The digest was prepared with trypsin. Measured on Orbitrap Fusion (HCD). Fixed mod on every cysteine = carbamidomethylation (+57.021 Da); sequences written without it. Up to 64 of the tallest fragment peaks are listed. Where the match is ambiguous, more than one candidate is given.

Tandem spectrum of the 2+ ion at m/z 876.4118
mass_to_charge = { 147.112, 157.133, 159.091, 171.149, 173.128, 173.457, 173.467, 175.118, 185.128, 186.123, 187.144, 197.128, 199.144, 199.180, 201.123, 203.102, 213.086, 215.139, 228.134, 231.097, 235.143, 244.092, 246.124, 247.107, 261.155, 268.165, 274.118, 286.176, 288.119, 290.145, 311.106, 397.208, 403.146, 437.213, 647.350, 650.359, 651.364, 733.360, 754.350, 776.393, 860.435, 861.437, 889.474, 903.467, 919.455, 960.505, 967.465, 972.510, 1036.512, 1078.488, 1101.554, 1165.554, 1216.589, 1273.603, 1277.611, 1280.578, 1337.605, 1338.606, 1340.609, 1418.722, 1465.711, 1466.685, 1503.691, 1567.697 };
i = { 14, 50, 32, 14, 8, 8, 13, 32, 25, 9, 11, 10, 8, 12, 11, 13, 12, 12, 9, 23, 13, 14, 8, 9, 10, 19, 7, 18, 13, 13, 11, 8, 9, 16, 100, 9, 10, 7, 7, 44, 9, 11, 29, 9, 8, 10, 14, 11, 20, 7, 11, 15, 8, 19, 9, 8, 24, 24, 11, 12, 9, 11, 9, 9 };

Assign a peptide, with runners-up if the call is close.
{"AITEGDEM(ox)IEPLFDR": "99%"}

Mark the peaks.
647.350: y5 | 157.133: a2 | 776.393: y6 | 175.118: y1 | 889.474: y7 | 185.128: b2 | 1338.606: y11 isotope | 1337.605: y11 | 231.097: int. TE | 1036.512: y8 | 1273.603: y11-CH4SO | 268.165: b3-H2O | 286.176: b3 | 437.213: y3 | 1165.554: y9 | 290.145: y2 | 203.102: int. TE-CO | 288.119: int. TEG | 213.086: int. TE-H2O | 215.139: int. IT | 1101.554: y9-CH4SO | 187.144: int. IT-CO | 972.510: y8-CH4SO | 197.128: int. IT-H2O | 1503.691: y13-CH4SO | 1567.697: y13 | 403.146: int. TEGD | 1216.589: y10-CH4SO | 397.208: b4-H2O | 1280.578: y10